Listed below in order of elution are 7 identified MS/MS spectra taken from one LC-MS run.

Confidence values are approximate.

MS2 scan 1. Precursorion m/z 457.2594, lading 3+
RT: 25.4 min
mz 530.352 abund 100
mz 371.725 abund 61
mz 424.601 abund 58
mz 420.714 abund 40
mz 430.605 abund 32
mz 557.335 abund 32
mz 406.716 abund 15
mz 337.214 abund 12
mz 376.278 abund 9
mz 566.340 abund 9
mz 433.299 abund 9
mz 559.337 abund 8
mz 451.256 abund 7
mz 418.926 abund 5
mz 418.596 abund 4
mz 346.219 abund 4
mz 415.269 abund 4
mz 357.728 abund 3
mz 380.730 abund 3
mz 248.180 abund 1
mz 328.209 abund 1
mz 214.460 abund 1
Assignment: [+229.1629]-SISRS[+79.9663]PGK[+229.1629]
Confidence: 90%
Also possible: none
Calculated monoisotopic mass: 1368.7532 Da
Share of listed intensity explained: 71%
Precursor neutral mass: 1368.756 Da
Order not shown by the fragments: S1-R4
Fragment matches: 530.352 is y3, 371.725 is b5-H3PO4++, 424.601 is parent-H3PO4+++, 420.714 is b5++, 337.214 is b4++, 376.278 is y1, 433.299 is y2, 451.256 is parent-H2O+++, 328.209 is b4-H2O++

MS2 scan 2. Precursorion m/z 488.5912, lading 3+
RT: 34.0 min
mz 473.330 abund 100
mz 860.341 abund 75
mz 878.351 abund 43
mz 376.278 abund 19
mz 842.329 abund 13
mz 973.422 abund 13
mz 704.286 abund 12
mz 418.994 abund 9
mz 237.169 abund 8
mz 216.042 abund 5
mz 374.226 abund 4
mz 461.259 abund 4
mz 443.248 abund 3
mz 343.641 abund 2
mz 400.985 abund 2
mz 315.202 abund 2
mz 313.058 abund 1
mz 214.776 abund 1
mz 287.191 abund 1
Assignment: [+229.1629]-GSSY[+79.9663]SSIPK[+229.1629]
Confidence: 99%
Also possible: none
Calculated monoisotopic mass: 1462.7475 Da
Share of listed intensity explained: 90%
Precursor neutral mass: 1462.752 Da
Order not shown by the fragments: none
Fragment matches: 473.330 is y2, 860.341 is b6-H2O, 878.351 is b6, 376.278 is y1, 973.422 is b7-H2O, 704.286 is b4, 237.169 is y2++, 216.042 is imm(Y(ph)), 374.226 is b2, 461.259 is b3, 443.248 is b3-H2O, 287.191 is b1

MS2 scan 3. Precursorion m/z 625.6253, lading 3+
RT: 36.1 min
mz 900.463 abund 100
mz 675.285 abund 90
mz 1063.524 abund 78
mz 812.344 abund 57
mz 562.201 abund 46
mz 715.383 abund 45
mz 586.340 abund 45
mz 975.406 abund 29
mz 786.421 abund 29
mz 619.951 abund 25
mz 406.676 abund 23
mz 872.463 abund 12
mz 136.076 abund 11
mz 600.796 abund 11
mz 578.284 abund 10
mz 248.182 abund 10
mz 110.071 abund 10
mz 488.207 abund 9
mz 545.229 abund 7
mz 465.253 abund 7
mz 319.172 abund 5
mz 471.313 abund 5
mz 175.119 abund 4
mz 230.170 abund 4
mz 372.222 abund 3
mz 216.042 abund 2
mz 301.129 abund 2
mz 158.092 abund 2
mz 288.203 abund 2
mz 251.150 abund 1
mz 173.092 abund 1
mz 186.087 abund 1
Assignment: [+229.1629]-LQDEANYHLY[+79.9663]GSR
Confidence: 99%
Also possible: none
Calculated monoisotopic mass: 1873.8563 Da
Share of listed intensity explained: 95%
Precursor neutral mass: 1873.854 Da
Order not shown by the fragments: L1-Q2, G11-S12
Fragment matches: 900.463 is b6, 675.285 is y5, 1063.524 is b7, 812.344 is y6, 562.201 is y4, 715.383 is b4, 586.340 is b3, 975.406 is y7, 786.421 is b5, 619.951 is parent-NH3+++, 406.676 is y6++, 872.463 is a6, 136.076 is imm(Y), 600.796 is b8++, 110.071 is imm(H), 488.207 is y7++, 545.229 is y8++, 319.172 is y3, 471.313 is b2, 175.119 is y1, 230.170 is cleaved tag, 216.042 is imm(Y(ph)), 301.129 is YH internal, 158.092 is y1-NH3, 251.150 is HL internal, 186.087 is AN internal

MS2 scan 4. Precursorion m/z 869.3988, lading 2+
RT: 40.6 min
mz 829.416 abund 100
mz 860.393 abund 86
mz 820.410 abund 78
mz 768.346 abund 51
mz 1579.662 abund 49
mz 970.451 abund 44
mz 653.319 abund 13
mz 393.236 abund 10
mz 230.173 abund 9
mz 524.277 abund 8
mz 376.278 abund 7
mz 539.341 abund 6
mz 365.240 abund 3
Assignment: [+229.1629]-YMEDSTY[+79.9663]YK[+229.1629]
Confidence: 90%
Also possible: [+229.1629]-YMEDSTYY[+79.9663]K[+229.1629] (confidence 5%)
Calculated monoisotopic mass: 1736.7774 Da
Share of listed intensity explained: 68%
Precursor neutral mass: 1736.783 Da
Order not shown by the fragments: S5-Y7
Fragment matches under the best match: 860.393 is parent-H2O++, 820.410 is parent-H3PO4++, 768.346 is b4, 970.451 is y5, 653.319 is b3, 393.236 is b1, 230.173 is cleaved tag, 524.277 is b2, 376.278 is y1, 539.341 is y2, 365.240 is a1

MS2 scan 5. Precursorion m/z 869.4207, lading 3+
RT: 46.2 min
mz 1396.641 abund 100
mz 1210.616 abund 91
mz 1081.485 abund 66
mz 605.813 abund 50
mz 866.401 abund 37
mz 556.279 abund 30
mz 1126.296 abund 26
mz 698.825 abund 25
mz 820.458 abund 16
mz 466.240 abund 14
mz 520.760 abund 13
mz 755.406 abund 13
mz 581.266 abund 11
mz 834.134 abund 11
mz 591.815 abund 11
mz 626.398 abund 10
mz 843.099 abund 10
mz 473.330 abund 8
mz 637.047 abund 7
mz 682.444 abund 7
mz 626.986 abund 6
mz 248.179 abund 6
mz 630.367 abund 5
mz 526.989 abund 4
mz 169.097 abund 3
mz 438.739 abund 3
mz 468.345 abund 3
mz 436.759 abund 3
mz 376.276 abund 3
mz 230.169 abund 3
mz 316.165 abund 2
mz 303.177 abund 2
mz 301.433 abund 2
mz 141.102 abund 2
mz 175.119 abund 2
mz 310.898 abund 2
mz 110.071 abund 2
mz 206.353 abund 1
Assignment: [+229.1629]-QRPY[+79.9663]SVAVPAFSQGLDDYGAR
Confidence: 90%
Also possible: none
Calculated monoisotopic mass: 2605.2529 Da
Share of listed intensity explained: 74%
Precursor neutral mass: 2605.240 Da
Order not shown by the fragments: Q1-V6, P9-F11, S12-Q13, G14-D16, G19-A20
Fragment matches: 1396.641 is y13, 1210.616 is b8, 1081.485 is y10, 605.813 is b8++, 866.401 is y8, 556.279 is b7++, 698.825 is y13++, 466.240 is y4, 520.760 is b6++, 581.266 is y5, 169.097 is PA internal, 230.169 is cleaved tag, 316.165 is PAF internal, 303.177 is y3, 141.102 is PA-CO internal, 175.119 is y1

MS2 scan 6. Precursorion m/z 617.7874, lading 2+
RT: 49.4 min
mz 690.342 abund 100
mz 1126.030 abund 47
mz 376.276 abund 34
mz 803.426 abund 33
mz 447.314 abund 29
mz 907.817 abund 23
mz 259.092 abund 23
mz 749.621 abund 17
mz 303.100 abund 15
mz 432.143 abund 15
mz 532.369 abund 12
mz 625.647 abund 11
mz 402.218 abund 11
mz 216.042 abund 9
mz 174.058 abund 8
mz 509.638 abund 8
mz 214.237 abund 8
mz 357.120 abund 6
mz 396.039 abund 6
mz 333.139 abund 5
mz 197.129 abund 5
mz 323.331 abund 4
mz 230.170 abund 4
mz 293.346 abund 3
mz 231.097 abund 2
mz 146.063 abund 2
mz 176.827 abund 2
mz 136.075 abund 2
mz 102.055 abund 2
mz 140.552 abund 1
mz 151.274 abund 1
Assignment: [+42.0106]-MEEIY[+79.9663]AK[+229.1629]
Confidence: 99%
Also possible: none
Calculated monoisotopic mass: 1233.5555 Da
Share of listed intensity explained: 66%
Precursor neutral mass: 1233.560 Da
Order not shown by the fragments: none
Fragment matches: 690.342 is y3, 376.276 is y1, 803.426 is y4, 447.314 is y2, 259.092 is EE internal, 303.100 is b2, 432.143 is b3, 402.218 is y4++, 216.042 is imm(Y(ph)), 174.058 is b1, 357.120 is IY[+79.9663] internal, 230.170 is cleaved tag, 231.097 is EE-CO internal, 146.063 is a1, 136.075 is imm(Y), 102.055 is imm(E)

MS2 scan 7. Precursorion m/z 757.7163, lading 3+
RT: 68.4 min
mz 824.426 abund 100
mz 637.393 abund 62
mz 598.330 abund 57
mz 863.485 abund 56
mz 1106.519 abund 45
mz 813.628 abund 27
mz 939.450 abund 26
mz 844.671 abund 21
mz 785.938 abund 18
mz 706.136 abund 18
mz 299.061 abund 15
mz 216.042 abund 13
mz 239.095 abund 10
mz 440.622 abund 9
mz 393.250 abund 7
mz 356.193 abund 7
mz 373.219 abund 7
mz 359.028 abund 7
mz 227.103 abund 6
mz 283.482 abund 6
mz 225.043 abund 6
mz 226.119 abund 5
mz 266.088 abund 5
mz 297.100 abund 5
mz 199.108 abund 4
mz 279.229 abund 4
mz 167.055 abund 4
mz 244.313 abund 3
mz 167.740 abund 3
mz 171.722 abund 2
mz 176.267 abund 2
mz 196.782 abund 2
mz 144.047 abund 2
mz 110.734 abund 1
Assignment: [+229.1629]-FLFPEY[+79.9663]ILDPEPQPTR
Confidence: 90%
Also possible: none
Calculated monoisotopic mass: 2270.1227 Da
Share of listed intensity explained: 69%
Precursor neutral mass: 2270.127 Da
Order not shown by the fragments: F1-F3, P4-E5, P10-E11, P12-Q13, P14-R16
Fragment matches: 824.426 is y7, 637.393 is b3, 598.330 is y5, 863.485 is b5, 1106.519 is b6, 939.450 is y8, 216.042 is imm(Y(ph)), 356.193 is y3-NH3, 373.219 is y3, 227.103 is PE internal, 226.119 is PQ internal, 199.108 is PT internal

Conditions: The sample is from Homo sapiens. Cells lysed in denaturing buffer, reduced/alkylated, trypsin digested, desalted; anti-phosphotyrosine (pY-1000) immunoprecipitation, TMT labelling, IMAC enrichment; nanoLC-MS/MS on Q Exactive HF-X with TMT quantification. The protein sample was treated with trypsin for digestion.